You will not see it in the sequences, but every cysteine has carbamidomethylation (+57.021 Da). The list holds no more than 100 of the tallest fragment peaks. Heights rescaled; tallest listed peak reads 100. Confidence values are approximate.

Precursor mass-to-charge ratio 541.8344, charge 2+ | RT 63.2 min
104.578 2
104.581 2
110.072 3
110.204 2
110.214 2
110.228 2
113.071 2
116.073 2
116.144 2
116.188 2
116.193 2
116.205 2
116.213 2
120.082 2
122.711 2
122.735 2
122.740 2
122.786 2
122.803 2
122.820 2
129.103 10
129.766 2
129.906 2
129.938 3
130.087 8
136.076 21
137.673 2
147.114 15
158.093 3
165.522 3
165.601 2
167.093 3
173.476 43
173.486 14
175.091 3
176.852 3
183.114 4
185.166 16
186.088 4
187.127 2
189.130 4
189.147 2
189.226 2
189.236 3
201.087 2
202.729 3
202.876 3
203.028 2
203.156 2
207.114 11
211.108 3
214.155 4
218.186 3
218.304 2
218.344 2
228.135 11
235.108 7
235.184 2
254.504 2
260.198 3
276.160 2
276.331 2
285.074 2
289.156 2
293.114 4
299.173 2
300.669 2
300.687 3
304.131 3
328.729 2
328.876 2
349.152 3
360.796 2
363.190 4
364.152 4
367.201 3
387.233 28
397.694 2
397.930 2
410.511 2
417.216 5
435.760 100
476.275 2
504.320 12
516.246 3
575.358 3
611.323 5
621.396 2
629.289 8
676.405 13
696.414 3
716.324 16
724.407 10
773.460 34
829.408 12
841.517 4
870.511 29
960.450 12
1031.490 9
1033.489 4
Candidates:
* LVPPTAPFLK - 99%
PTMs: none
Formula: C54H87N11O12
Calculated monoisotopic mass: 1081.6536 Da
Mass error: +0.6 ppm
Explained intensity: 44%
Bonds covered: 7 of 9
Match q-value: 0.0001
Source protein: Iron-sulfur cluster-binding protein (DVU_2544, Q728Q9)
Protein's organism: Nitratidesulfovibrio vulgaris
Neutral mass: 1081.654 Da
Marked peaks: 147.11 (y1), 260.20 (y2), 504.32 (y4), 575.36 (y5), 773.46 (y7), 387.23 (y7++), 870.51 (y8), 435.76 (y8++), 676.41 (b7), 129.10 (y1-H2O), 130.09 (y1-NH3), 185.17 (a2), 367.20 (PPTA internal), 417.22 (TAPF internal), 611.32 (PPTAPF internal), 120.08 (imm(F))
Apparently also in the isolation window: INAYEAMLSHESEK [z=3] - 228.14 (b2), 299.17 (b3), 363.19 (y3), 629.29 (y5), 716.32 (y6), 829.41 (y7), 960.45 (y8), 1031.49 (y9)

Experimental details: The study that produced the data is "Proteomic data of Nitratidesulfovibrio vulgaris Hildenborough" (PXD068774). Source species: Nitratidesulfovibrio vulgaris str. Hildenborough. The sample: strain: Hildenborough DSM 644; material: whole cell pellet; treatment: no sulfamethoxazole; dose: 0 µM; medium: hydrogen, acetate, sulfate; time: day 31, late stationary phase; extract: tryptic digest of crude extract. Digestion of the proteins employed trypsin. Spectra were recorded on Orbitrap Fusion using HCD fragmentation.